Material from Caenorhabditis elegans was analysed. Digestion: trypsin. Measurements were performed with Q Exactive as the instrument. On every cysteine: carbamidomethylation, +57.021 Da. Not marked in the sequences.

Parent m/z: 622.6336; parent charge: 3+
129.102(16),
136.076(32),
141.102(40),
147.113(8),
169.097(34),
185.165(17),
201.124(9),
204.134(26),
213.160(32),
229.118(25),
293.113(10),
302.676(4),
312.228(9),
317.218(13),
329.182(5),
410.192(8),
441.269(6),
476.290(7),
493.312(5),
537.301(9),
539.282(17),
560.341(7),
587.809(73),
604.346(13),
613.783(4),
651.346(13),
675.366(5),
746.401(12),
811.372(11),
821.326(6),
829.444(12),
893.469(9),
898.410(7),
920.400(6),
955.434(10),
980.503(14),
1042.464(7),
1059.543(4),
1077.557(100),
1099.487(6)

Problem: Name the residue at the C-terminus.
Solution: It is lysine (K).

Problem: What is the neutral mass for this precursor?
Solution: A neutral mass of 1864.879 Da follows from (m/z − 1.00728) × 3.

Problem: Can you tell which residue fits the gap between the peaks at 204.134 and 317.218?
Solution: The observed gap, 113.084, agrees with the residue mass of leucine or isoleucine (L/I), 113.084.

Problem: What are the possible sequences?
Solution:
#1 KFSIQYGSGSCNGYLGK | confident

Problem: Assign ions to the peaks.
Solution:
147.11  y1
204.13  y2
317.22  y3
537.30  y5
651.35  y6
811.37  y7
898.41  y8
955.43  y9
1042.46  y10
1099.49  y11
476.29  b4
604.35  b5
302.68  b5^2+
129.10  y1-H2O
329.18  SIQ internal
136.08  immonium Y

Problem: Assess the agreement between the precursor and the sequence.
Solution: The m/z should be 622.6332 in theory, so the error is +0.6 ppm.